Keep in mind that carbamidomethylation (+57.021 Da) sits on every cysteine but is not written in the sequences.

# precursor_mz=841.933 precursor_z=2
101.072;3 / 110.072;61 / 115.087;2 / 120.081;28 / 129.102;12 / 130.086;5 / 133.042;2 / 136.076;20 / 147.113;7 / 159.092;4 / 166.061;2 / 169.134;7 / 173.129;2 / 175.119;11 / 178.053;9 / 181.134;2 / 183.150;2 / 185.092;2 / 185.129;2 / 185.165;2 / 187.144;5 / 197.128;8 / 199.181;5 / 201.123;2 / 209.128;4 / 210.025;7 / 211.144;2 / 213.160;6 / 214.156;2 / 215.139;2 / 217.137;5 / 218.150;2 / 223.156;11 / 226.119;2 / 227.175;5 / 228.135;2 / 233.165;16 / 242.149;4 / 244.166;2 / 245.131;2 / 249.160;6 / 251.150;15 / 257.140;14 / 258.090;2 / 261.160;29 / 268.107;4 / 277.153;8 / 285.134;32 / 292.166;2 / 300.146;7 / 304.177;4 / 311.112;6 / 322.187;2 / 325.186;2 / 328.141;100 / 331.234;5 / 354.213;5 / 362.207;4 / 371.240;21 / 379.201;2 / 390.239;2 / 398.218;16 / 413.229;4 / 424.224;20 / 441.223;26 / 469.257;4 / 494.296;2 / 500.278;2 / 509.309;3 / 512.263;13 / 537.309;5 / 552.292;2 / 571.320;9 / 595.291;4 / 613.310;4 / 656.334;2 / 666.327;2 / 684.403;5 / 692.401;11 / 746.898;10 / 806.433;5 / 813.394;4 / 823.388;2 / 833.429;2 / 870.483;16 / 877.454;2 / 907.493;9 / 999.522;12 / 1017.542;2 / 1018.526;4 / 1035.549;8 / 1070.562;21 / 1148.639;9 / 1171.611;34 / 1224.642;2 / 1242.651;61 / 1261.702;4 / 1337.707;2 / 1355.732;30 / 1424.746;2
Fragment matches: immonium H 110.07, immonium F 120.08, immonium W 159.09, int(PV-CO) 169.13, y1 175.12, int(LA) 185.13, int(PV) 197.13, int(HL-CO) 223.16, int(HL) 251.15, a2 300.15, int(HLA) 322.19, b2 328.14, y3-NH3 354.21, y3 371.24, a3 413.23, b3 441.22, y4 500.28, b4 512.26, y5 571.32, b5 613.31, y6 684.40, y13++ 746.90, b7 813.39, precursor-NH3++ 833.43, y7 870.48, y8 999.52, y9 1070.56, y10 1171.61, y11-H2O 1224.64, y11 1242.65, y12 1355.73
Suggested sequence: [Carbamyl]-FHLATAEWIAEPVR, 99%
Mods: carbamylation on the N-terminus
Formula: C78H115N21O21
Calculated mass: 1681.8576 Da
Intensity explained: 58%
Bonds covered: 12 of 13
Observed mass: 1681.851 Da

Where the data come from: Sample species: Homo sapiens. Sample conditions: material: colon tissue; method: LC-MS/MS, Q Exactive HF. Digestion protease: trypsin. The experiment used HCD for fragmentation.